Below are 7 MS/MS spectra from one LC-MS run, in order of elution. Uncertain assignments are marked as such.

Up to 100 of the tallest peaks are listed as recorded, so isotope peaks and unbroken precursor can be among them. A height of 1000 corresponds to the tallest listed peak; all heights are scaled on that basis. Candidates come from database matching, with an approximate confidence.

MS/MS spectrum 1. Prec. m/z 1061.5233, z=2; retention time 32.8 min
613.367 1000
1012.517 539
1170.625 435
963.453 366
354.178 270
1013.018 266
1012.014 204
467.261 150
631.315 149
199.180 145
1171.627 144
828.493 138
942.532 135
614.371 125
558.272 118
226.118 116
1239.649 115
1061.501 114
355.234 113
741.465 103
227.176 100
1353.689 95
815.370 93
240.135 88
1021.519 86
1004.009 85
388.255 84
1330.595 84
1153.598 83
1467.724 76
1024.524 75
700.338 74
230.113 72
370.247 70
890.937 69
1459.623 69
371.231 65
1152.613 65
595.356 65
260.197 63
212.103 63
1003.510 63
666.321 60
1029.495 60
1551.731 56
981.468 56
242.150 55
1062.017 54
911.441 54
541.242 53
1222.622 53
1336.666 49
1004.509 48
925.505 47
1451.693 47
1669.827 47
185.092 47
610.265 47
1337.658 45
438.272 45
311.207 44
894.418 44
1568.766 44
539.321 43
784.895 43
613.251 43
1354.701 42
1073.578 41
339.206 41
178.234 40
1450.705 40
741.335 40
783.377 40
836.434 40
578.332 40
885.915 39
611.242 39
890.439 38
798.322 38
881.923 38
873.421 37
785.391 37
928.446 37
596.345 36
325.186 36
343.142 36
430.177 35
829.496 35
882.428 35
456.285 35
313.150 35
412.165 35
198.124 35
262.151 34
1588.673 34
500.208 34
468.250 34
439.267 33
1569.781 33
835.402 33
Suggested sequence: LLQTTNNS(ph)PMNSKPQQIK
Assignment confidence: 98%
Modifications: phosphorylation on S8
Share of listed intensity explained: 52%
Source protein: GTP-binding protein 1 (Gtpbp1, O08582)
Precursor neutral mass: 2121.032 Da
Labelled peaks:
613.37 → y5
1170.63 → y10
354.18 → int(PQQ)
467.26 → int(PQQI)
199.18 → a2
1171.63 → y10 isotope
828.49 → y7
942.53 → y8
614.37 → y5 isotope
558.27 → int(PMNSK)
226.12 → int(PQ)
1239.65 → y11-H3PO4
355.23 → b3
741.47 → y6
227.18 → b2
1353.69 → y12-H3PO4
388.26 → y3
1153.60 → y10-NH3
1467.72 → y13-H3PO4
230.11 → int(QT)
370.25 → y3-H2O
371.23 → y3-NH3
1152.61 → y10-H2O
260.20 → y2
212.10 → int(QT-H2O)
242.15 → int(LQ)
925.51 → y8-NH3
1669.83 → y15-H3PO4
438.27 → b4-H2O
1568.77 → y14-H3PO4
539.32 → b5-H2O
784.90 → y14-H3PO4 2+
1354.70 → y12-H3PO4 isotope
1073.58 → y9
785.39 → y14-H3PO4 2+ isotope
596.35 → y5-NH3
343.14 → int(PMN)
430.18 → int(PMNS)
829.50 → y7 isotope
456.29 → b4
198.12 → int(PQ-CO)
1569.78 → y14-H3PO4 isotope

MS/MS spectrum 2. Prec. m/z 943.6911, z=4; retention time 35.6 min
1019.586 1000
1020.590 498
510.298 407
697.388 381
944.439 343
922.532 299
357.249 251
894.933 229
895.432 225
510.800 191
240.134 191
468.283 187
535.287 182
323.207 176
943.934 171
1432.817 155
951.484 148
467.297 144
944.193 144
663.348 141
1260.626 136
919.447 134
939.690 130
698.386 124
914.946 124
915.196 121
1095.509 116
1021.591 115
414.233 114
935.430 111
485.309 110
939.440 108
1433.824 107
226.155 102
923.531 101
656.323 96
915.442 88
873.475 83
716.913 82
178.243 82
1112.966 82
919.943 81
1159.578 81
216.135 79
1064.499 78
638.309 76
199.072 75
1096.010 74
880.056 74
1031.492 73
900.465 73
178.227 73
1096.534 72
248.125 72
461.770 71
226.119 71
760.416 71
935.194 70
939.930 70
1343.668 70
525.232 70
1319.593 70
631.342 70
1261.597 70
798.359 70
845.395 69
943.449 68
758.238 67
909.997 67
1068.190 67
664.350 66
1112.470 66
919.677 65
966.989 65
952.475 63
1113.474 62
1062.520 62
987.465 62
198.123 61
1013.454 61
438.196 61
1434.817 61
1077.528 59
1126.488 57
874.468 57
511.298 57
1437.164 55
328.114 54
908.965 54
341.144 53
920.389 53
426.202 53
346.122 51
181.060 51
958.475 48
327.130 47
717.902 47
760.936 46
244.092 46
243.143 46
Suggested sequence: ESEKS(ph)LENETLNKEEDC(cam)HSPTSKPPKPDQPLK
Assignment confidence: 40%
Lower-ranked matches: ES(ph)EKSLENETLNKEEDC(cam)HSPTSKPPKPDQPLK (30%); ESEKSLENET(ph)LNKEEDC(cam)HSPTSKPPKPDQPLK (20%)
Positional isomers that this scan does not fully resolve.
Source protein: Eukaryotic translation initiation factor 4B (Eif4b, Q8BGD9)
Precursor neutral mass: 3770.735 Da
Labelled peaks, taking the likeliest candidate:
1019.59 → y9
1020.59 → y9 isotope
510.30 → y9 2+
697.39 → y6
922.53 → y8
357.25 → y3
510.80 → y9 2+ isotope
468.28 → y4-NH3
535.29 → int(PPKPD)
323.21 → int(KPP)
1432.82 → y13
467.30 → y4-H2O
663.35 → int(PPKPDQ)
939.69 → precursor-NH3 4+ isotope
698.39 → y6 isotope
1095.51 → y19 2+
1021.59 → y9 2nd isotope
414.23 → int(PTSK)
485.31 → y4
939.44 → precursor-NH3 4+
1433.82 → y13 isotope
226.16 → int(KP)
923.53 → y8 isotope
656.32 → b6-H3PO4
716.91 → y13 2+
1159.58 → y20 2+
216.14 → int(SK)
199.07 → b2-H2O
1096.01 → y19 2+ isotope
900.47 → y16-NH3 2+
461.77 → y8 2+
226.12 → int(QP)
760.42 → y14 2+
664.35 → int(PPKPDQ) isotope
198.12 → int(QP-CO)
438.20 → int(PDQP)
1434.82 → y13 2nd isotope
511.30 → y9 2+ 2nd isotope
328.11 → b3-H2O
908.97 → y16 2+
341.14 → int(PDQ)
346.12 → b3
244.09 → int(EN)
243.14 → int(NK)

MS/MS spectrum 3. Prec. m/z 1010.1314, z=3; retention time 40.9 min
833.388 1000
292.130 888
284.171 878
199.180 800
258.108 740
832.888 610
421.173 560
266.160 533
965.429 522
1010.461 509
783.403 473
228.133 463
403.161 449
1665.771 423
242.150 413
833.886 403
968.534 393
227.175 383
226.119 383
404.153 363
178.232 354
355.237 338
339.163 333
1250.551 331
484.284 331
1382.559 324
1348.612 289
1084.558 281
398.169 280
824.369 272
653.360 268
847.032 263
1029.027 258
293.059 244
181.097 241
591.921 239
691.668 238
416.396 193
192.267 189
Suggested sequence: ILQEYQVQYTPQGDS(ph)DDGKGNQTVHK
Assignment confidence: 85%
Modifications: phosphorylation on S15
Share of listed intensity explained: 45%
Source protein: Glutaminase kidney isoform, mitochondrial (Gls, D3Z7P3)
Precursor neutral mass: 3027.372 Da
Labelled peaks:
833.39 → y16-H3PO4 2+ isotope
284.17 → y2
199.18 → a2
832.89 → y16-H3PO4 2+
421.17 → int(QEY)
266.16 → y2-H2O
783.40 → y7
403.16 → int(QEY-H2O)
833.89 → y16-H3PO4 2+ 2nd isotope
968.53 → y9
227.18 → b2
355.24 → b3
484.28 → b4
398.17 → int(PQGD)

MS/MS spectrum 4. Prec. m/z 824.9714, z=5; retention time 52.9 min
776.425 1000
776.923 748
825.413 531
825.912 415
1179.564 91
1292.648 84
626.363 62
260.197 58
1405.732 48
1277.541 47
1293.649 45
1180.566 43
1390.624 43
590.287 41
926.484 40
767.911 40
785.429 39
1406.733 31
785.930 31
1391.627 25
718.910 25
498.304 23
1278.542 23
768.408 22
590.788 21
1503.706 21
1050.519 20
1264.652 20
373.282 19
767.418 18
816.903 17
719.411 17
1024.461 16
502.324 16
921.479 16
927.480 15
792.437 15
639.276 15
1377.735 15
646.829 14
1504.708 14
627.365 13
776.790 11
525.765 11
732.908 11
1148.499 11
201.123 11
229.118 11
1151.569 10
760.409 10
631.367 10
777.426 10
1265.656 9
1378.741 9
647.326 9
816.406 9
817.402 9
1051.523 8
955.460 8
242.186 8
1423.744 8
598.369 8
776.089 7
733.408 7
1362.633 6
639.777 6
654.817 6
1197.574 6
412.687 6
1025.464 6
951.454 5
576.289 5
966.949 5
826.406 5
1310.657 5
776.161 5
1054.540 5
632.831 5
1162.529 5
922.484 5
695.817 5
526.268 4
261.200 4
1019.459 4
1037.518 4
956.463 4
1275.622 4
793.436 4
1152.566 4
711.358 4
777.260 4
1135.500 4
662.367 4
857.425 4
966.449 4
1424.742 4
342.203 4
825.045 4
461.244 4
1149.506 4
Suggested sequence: no confident match
Precursor neutral mass: 4119.821 Da

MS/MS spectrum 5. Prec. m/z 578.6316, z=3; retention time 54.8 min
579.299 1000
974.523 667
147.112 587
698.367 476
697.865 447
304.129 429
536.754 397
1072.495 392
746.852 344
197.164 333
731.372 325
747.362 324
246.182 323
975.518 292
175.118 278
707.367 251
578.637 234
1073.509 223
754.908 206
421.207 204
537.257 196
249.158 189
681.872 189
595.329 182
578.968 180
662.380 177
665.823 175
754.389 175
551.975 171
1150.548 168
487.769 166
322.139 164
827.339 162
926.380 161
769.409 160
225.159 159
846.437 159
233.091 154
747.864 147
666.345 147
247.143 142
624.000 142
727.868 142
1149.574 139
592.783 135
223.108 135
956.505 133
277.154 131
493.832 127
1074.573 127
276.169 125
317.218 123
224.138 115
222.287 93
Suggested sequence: KLYSAVPGRS(ph)FMAVK
Assignment confidence: 90%
Modifications: phosphorylation on S10
Share of listed intensity explained: 44%
Source protein: SH3 and multiple ankyrin repeat domains protein 1 (Shank1, D3YZU1)
Precursor neutral mass: 1732.873 Da
Labelled peaks:
974.52 → y9-H3PO4
147.11 → y1
698.37 → y13-H3PO4 2+ isotope
697.87 → y13-H3PO4 2+
304.13 → int(YSA-H2O)
536.75 → y9 2+
1072.50 → y9
746.85 → y13 2+
246.18 → y2
975.52 → y9-H3PO4 isotope
421.21 → int(YSAV)
537.26 → y9 2+ isotope
595.33 → y5
662.38 → b6
487.77 → y9-H3PO4 2+
322.14 → int(YSA)
225.16 → b2-NH3
317.22 → y3

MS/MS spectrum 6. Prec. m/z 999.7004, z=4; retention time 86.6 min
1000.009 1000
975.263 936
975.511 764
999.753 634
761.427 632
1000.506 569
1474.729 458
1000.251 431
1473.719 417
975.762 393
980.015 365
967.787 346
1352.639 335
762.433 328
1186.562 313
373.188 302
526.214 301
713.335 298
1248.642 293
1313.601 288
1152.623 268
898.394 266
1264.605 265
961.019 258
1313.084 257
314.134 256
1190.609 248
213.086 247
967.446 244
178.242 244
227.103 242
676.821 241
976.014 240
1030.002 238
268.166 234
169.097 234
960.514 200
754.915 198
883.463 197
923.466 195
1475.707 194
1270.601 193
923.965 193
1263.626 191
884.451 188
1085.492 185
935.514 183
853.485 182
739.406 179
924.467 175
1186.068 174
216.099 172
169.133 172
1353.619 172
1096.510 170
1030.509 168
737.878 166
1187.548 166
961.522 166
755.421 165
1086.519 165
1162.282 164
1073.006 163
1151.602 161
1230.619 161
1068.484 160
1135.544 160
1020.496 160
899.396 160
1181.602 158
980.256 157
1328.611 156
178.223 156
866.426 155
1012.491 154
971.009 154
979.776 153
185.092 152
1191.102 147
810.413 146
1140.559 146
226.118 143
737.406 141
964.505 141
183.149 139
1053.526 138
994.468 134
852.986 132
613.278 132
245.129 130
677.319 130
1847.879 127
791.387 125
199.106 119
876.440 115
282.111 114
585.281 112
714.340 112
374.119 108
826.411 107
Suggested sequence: GPSPLVTMTPAVPAVT(ph)PVDEESSDGEPDQEAVQSSTYK
Assignment confidence: 40%
Lower-ranked matches: GPSPLVTMTPAVPAVTPVDEES(ph)SDGEPDQEAVQSSTYK (10%); GPSPLVTMTPAVPAVTPVDEESS(ph)DGEPDQEAVQSSTYK (5%)
Positional isomers that this scan does not fully resolve.
Precursor neutral mass: 3994.772 Da
Labelled peaks, taking the likeliest candidate:
1352.64 → y12
713.34 → y6
1248.64 → b13
676.82 → y12 2+
883.46 → y8
884.45 → b9
1151.60 → b12
866.43 → y8-NH3
1012.49 → y9
1140.56 → y10
994.47 → y9-H2O
677.32 → y12 2+ isotope
585.28 → y5
714.34 → y6 isotope

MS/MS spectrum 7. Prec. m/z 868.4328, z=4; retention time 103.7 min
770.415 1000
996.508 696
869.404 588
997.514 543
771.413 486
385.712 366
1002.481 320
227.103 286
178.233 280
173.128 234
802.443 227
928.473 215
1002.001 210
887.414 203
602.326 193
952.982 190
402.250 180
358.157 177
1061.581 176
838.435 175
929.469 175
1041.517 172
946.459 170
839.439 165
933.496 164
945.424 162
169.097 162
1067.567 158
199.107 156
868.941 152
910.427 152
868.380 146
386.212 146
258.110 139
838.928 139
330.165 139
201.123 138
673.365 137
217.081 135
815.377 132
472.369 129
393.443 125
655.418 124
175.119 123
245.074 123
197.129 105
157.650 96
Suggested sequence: SLEQLDELITDLVIDSRS(ph)PAQAPEPAAEGLGR
Assignment confidence: 75%
Lower-ranked matches: SLEQLDELITDLVIDS(ph)RSPAQAPEPAAEGLGR (15%)
Positional isomers that this scan does not fully resolve.
Source protein: Apical junction component 1 homolog (Ajm1, A2AJA9)
Precursor neutral mass: 3469.702 Da
Labelled peaks, taking the likeliest candidate:
770.42 → y8
996.51 → y10
997.51 → y10 isotope
771.41 → y8 isotope
385.71 → y8 2+
227.10 → int(PE)
173.13 → a2
928.47 → b8
1002.00 → y20-H3PO4 2+
887.41 → y17 2+
602.33 → y6
402.25 → y4
838.44 → y17-H3PO4 2+
929.47 → b8 isotope
169.10 → int(PA)
1067.57 → y11
199.11 → int(PE-CO)
386.21 → y8 2+ isotope
258.11 → int(EQ)
330.17 → b3
201.12 → b2
673.37 → y7
217.08 → int(TD)
815.38 → b7
175.12 → y1

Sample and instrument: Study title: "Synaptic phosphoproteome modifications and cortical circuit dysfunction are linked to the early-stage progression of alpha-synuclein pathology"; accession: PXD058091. The sample was taken from Mus musculus. Experimental condition: strain: C57; material: sensorimotor cortex homogenate; treatment: alpha-synuclein preformed fibrils; time: 3 months post-injection; extract: phosphopeptide enrichment (PolyMAC). Proteins were proteolysed with trypsin. Instrument = Orbitrap Fusion Lumos; fragmentation = HCD.